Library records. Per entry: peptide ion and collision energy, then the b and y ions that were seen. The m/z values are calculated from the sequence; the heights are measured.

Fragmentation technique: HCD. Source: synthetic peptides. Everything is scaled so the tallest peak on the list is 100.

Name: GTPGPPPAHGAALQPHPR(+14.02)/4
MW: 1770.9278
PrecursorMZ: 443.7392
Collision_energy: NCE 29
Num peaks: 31
159.076 11 b2
189.135 4 y1
260.653 23 y4^2
286.187 28 y2
324.682 1 y5^2
366.537 13 y10^3
381.224 1 y6^2
416.743 2 y7^2
422.567 9 y12^3
423.246 8 y3
452.262 1 y8^2
454.918 30 y13^3
480.772 8 y9^2
487.269 31 y14^3
506.276 17 y15^3
520.299 100 y4
538.627 4 y16^3
549.302 11 y10^2
572.309 1 y17^3
584.820 4 y11^2
633.347 22 y12^2
648.358 15 y5
681.873 68 y13^2
730.399 5 y14^2
758.910 9 y15^2
761.442 7 y6
832.479 4 y7
903.516 3 y8
960.537 7 y9
1097.596 1 y10
1265.686 1 y12

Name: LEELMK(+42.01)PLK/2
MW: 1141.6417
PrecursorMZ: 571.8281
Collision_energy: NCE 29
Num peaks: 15
147.113 9 y1
243.134 56 b2
260.197 2 y2
329.701 2 y5^2
357.250 56 y3
372.177 24 b3
386.243 2 y6^2
485.261 4 b4
527.355 24 y4
616.301 1 b5
658.396 36 y5
771.480 35 y6
786.407 2 b6
900.522 100 y7
1029.565 26 y8

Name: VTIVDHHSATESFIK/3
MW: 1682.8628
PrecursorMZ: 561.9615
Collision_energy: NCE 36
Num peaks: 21
147.113 84 y1
201.123 76 b2
260.197 55 y2
314.207 6 b3
407.265 13 y3
494.297 34 y4
510.261 38 y9^2
578.791 71 y10^2
595.794 3 b11^2
623.340 11 y5
636.304 31 y11^2
685.839 53 y12^2
724.388 20 y6
742.381 43 y13^2
792.904 29 y14^2
795.425 26 y7
882.457 100 y8
1019.516 74 y9
1156.575 13 y10
1271.601 13 y11
1370.670 6 y12

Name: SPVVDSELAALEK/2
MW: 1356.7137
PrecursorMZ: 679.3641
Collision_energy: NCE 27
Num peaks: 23
147.113 7 y1
185.092 48 b2
276.155 10 y2
284.160 100 b3
383.229 35 b4
389.239 11 y3
460.277 15 y4
498.256 16 b5
531.314 13 y5
585.288 3 b6
587.322 1 y11^2
635.848 38 y12^2
644.398 12 y6
714.330 4 b7
773.440 8 y7
827.415 3 b8
860.472 25 y8
898.452 3 b9
969.489 4 b10
975.499 82 y9
1074.568 71 y10
1082.573 1 b11
1173.636 23 y11

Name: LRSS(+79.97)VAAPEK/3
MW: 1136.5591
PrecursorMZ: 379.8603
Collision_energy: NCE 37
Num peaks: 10
147.113 31 y1
187.108 14 y3^2
258.145 34 y5^2
270.192 18 b2
276.155 26 y2
357.224 4 b3
373.208 100 y3
444.245 18 y4
623.291 7 b5
694.328 4 b6

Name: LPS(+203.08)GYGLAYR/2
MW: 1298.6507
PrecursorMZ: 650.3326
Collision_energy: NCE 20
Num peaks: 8
175.119 6 y1
211.144 30 b2
409.219 5 y3
501.255 7 b3
579.325 15 y5
593.791 100 y9^2
799.410 18 y7
1089.521 17 y8